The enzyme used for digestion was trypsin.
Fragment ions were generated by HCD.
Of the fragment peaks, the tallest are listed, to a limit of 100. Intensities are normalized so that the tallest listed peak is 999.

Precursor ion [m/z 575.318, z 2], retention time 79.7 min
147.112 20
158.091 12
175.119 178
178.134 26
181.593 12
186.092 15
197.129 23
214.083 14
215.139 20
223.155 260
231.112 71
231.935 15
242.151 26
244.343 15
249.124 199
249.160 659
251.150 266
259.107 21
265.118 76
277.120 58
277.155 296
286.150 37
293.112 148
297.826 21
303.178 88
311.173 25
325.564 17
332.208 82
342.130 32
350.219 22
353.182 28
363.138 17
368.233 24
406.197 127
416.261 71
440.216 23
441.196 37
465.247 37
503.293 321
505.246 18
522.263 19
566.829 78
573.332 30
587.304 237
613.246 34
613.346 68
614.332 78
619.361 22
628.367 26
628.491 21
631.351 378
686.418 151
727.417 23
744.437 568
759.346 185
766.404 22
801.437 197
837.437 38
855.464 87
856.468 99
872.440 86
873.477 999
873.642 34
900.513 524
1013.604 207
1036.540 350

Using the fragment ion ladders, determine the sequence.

Taking the precursor at m/z 575.318 with its charge of 2+, we get a neutral mass of 1148.621 Da.

The y series goes from the C-terminus, and its starting value is water plus a proton (19.018):
y1 175.119: +156.101 = R
y2 303.178: +128.059 = Q
y3 416.261: +113.083 = L/I
y4 503.293: +87.032 = S
y5 631.351: +128.058 = Q
y6 744.437: +113.086 = L/I
y7 873.477: +129.040 = E
y8 1036.540: +163.063 = Y
From the last y ion up to MH+: 113.09 = L/I

b-ion series, N-terminus onward, starting at 1.007 (a proton):
b2 277.155: +276.148 = a gap that could be L/I + Y
b3 406.197: +129.042 = E

Match = IYELQSIQR, mass (calc.) = 1148.619 Da. The ladders do not distinguish L from I.

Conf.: high
Fragment assignments:
y1 175.12
y2 303.18
y3 416.26
y4 503.29
y5 631.35
y6 744.44
y7 873.48
y8 1036.54
b2 277.16
b3 406.20
y1-17 158.09
y2-17 286.15
y5-18 613.35
y7-18 855.46
a2 249.16
internal-LQ 242.15
internal-YE-28 265.12
internal-YE 293.11
Likely co-fragmented peptide: HLVDLSTPLR, charge 2, m/z 575.83; its peaks: b2 251.15, b3 350.22, b4 465.25, y5 573.33, y6 686.42, b7 766.40, y8 900.51, y9 1013.60